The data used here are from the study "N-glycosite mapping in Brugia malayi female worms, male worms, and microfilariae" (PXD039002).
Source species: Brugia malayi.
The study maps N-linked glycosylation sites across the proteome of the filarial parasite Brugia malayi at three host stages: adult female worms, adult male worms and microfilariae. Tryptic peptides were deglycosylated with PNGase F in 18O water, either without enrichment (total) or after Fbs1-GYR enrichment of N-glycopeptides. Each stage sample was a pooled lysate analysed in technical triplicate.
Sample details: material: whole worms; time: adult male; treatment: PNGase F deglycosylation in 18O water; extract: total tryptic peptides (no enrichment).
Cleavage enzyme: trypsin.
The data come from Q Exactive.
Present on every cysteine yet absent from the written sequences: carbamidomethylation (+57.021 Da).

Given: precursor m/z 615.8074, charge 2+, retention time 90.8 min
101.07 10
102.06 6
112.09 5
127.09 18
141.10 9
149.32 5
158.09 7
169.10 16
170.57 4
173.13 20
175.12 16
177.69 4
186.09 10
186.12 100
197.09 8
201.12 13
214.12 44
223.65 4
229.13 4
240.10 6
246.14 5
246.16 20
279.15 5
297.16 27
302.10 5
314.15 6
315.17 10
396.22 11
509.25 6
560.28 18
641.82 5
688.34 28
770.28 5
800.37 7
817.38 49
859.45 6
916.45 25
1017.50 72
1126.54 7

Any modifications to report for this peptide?
No, there is none to report.

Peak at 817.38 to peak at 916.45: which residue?
The gap equals 99.07 and corresponds to valine (V), which has a residue mass of 99.07.

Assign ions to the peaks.
immonium Q (101.07) | immonium E (102.06) | immonium R-NH3 (112.09) | y(1)-NH3 (158.09) | internal VT-CO (173.13) | y(1) (175.12) | internal QG (186.09) | a(2) (186.12) | b(2)-NH3 (197.09) | internal VT (201.12) | b(2) (214.12) | y(2)-NH3 (229.13) | y(2) (246.16) | b(3)-H2O (297.16) | internal QGQ (314.15) | b(3) (315.17) | b(4)-H2O (396.22) | y(9) 2+ (509.25) | y(5) (560.28) | y(6) (688.34) | y(7) (817.38) | y(8) (916.45) | y(9) (1017.50)

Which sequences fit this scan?
NVTVEQGQEAR [very strong]

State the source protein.
Immunoglobulin I-set domain containing protein (Bm2092, A0A4E9FFJ6), residues 1141 to 1151; number of other genes with the same peptide: 1.